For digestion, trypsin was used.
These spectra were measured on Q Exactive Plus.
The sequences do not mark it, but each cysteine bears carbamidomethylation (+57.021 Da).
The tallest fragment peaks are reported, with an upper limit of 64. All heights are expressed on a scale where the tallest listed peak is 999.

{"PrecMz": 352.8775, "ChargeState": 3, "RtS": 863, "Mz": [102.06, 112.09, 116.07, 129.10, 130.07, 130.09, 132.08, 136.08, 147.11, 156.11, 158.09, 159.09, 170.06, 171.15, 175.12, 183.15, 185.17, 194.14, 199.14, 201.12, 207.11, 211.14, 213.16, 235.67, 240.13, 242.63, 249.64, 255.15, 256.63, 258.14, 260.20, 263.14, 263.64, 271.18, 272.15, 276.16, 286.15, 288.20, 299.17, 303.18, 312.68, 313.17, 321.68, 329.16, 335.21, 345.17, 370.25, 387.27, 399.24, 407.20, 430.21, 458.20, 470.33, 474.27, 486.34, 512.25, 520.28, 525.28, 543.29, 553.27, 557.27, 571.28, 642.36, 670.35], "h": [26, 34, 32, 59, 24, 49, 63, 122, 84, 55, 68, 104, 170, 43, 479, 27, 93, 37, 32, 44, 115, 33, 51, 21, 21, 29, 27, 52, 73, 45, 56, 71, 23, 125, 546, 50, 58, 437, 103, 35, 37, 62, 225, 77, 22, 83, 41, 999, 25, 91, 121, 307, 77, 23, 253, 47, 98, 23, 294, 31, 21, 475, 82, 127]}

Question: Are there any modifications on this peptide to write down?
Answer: None to report.

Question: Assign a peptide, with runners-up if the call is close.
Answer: GDRELVVLR
Estimated confidence: confident

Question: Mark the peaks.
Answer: immonium E (102.06); immonium R-17 (112.09); y(1)-17 (158.09); VV-28 internal (171.15); y(1) (175.12); LV-28 internal (185.17); y(3)^2 (194.14); VV internal (199.14); LV internal (213.16); y(2)-17 (271.18); b(5)^2 (286.15); y(2) (288.20); b(3) (329.16); y(3)-17 (370.25); y(3) (387.27); REL internal (399.24); a(4) (430.21); b(4) (458.20); y(4) (486.34); a(5) (543.29); b(5)-18 (553.27); b(5) (571.28); a(6) (642.36); b(6) (670.35)

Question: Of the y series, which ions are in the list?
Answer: y1, y2, y3 and y4.